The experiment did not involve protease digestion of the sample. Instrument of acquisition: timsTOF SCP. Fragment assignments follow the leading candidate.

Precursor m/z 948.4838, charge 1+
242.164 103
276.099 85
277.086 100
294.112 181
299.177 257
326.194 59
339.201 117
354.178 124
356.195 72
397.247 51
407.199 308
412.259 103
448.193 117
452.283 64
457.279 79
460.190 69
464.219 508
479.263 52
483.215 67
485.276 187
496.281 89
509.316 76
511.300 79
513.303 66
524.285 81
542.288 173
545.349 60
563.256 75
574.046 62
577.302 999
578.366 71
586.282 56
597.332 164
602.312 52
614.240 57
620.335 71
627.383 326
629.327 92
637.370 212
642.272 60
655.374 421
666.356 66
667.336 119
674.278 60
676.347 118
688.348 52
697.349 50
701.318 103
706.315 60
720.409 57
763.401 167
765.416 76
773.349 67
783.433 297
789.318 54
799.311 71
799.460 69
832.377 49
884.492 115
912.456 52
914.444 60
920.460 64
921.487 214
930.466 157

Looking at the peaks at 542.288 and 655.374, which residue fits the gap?
The separation is 113.086, consistent with leucine or isoleucine (L/I) at residue mass 113.084.

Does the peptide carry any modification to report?
Yes. Present: oxidation on M9.

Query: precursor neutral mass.
The value is 947.477 Da, the product of (m/z − 1.00728) and 1.

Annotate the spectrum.
294.112 (y2); 407.199 (y3); 464.219 (y4); 577.302 (y5); 763.401 (y7); 485.276 (b5); 542.288 (b6); 655.374 (b7); 783.433 (b8); 276.099 (y2-18); 513.303 (y5-64); 354.178 (b4-18); 524.285 (b6-18); 637.370 (b7-18); 765.416 (b8-18); 457.279 (a5); 627.383 (a7); 884.492 (p-64); 930.466 (p-18); 412.259 (int. IGLQ)

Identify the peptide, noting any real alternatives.
GQSVIGLQM(+15.99) (0.99)

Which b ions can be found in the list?
b5, b6, b7 and b8.

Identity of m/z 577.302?
You are looking at y5 at m/z 577.302, which corresponds to the last 5 residues (IGLQM), charge 1+.